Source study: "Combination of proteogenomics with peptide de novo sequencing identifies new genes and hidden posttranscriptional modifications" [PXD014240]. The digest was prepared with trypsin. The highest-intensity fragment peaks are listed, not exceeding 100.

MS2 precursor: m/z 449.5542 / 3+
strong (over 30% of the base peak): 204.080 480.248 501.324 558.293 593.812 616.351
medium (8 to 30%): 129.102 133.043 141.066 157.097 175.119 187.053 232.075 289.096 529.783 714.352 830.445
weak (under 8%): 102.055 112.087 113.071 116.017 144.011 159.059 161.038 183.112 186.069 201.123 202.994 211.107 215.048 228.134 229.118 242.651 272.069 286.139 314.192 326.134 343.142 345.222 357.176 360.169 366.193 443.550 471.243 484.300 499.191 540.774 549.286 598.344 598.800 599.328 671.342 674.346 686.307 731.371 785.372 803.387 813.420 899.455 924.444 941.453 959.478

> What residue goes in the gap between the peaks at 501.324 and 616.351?
With a residue mass of 115.027, aspartate (D) matches the gap of 115.027.

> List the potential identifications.
  C[Carbamidomethyl]AGVEVDDGLRR (confidence 99%)

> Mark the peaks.
mz,ion
102.06,immonium E
112.09,immonium R-NH3
129.10,int. GV-CO
133.04,a1
157.10,int. GV
175.12,y1
201.12,int. VE-CO
204.08,a2
211.11,int. VE-H2O
228.13,int. AGV
229.12,int. VE
232.08,b2
242.65,y4-NH3²⁺
286.14,int. GVE
289.10,b3
314.19,y2-NH3
357.18,int. AGVE
366.19,y6²⁺
443.55,parent-H2O³⁺
471.24,y8-H2O²⁺
480.25,y8²⁺
484.30,y4-NH3
499.19,b5-H2O
501.32,y4
529.78,y9²⁺
549.29,y10-H2O²⁺
558.29,y10²⁺
593.81,y11²⁺
598.34,y5-H2O
599.33,y5-NH3
616.35,y5
714.35,y6-NH3
731.37,y6
813.42,y7-NH3
830.45,y7

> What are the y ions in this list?
y1, y4, y5, y6, y7, y8, y9, y10 and y11.

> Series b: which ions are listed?
b2 and b3.